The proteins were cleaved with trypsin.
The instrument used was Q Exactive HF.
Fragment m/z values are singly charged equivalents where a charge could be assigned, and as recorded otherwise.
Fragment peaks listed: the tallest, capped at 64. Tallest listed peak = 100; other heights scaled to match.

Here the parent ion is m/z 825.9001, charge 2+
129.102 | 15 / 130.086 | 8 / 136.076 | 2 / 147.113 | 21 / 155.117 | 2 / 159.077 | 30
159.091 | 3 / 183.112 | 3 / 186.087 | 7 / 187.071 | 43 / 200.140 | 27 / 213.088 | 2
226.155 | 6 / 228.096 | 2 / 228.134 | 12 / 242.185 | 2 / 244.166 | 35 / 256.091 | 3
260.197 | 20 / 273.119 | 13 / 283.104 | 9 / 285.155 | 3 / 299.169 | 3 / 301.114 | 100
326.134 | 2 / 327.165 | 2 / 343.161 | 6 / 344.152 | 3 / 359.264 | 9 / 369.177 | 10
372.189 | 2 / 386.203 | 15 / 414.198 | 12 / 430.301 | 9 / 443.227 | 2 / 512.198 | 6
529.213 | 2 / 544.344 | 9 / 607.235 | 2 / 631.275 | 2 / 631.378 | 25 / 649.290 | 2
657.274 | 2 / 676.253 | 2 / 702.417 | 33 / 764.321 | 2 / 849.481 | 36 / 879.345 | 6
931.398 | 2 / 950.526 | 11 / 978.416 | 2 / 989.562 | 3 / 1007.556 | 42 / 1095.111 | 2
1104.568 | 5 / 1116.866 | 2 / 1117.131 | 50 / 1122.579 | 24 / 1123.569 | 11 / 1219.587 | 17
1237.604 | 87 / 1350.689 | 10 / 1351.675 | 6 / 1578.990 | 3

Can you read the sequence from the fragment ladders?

Since the precursor at m/z 825.9001 has charge 2+, its neutral mass is 1649.786 Da.

The y ladder begins at 19.018 (water plus a proton) and is read from the C-terminus:
y1 147.113: +128.095 = K
y2 260.197: +113.084 = L/I
y3 359.264: +99.067 = V
y4 430.301: +71.037 = A
y5 544.344: +114.043 = N
y6 631.378: +87.034 = S
y7 702.417: +71.039 = A
y8 849.481: +147.064 = F
y9 950.526: +101.045 = T
y10 1007.556: +57.030 = G
y11 1122.579: +115.023 = D
y12 1237.604: +115.025 = D
y13 1350.689: +113.085 = L/I
From the final y ion to the whole peptide (MH+): 300.10 = possibly H + Y, or N + W

The b ions, taken from the N-terminus, build up from a proton (1.007):
b ion 187.071: +186.064 = possibly W, or A + D, or E + G
b ion 301.114: +114.043 = N
b ion 414.198: +113.084 = L/I

Result: (186.064 Da)NLDDGTFASNAVLK, incomplete where a mass is shown. L stands for leucine or isoleucine, which have the same mass.

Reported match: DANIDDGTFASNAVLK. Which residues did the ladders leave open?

Gap 186.064 -> DA (186.064)
Calculated mass 1649.790 Da; observed 1649.786 Da.

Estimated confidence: 0.99
Assigned peaks: 301.114 b3 | 1237.604 y12 | 187.071 b2 | 1007.556 y10 | 849.481 y8 | 702.417 y7 | 159.077 a2 | 200.140 int(NI-CO) | 631.378 y6 | 1122.579 y11 | 147.113 y1 | 260.197 y2 | 1219.587 y12-H2O | 386.203 a4 | 129.102 y1-H2O | 273.119 a3 | 228.134 int(NI) | 414.198 b4 | 950.526 y9 | 1350.689 y13 | 544.344 y5 | 283.104 b3-H2O | 430.301 y4 | 359.264 y3 | 130.086 y1-NH3 | 186.087 int(AN) | 343.161 int(NID) | 512.198 b5-NH3 | 1104.568 y11-H2O | 285.155 int(NAV) | 299.169 int(ANI) | 372.189 int(SNAV) | 242.185 y2-H2O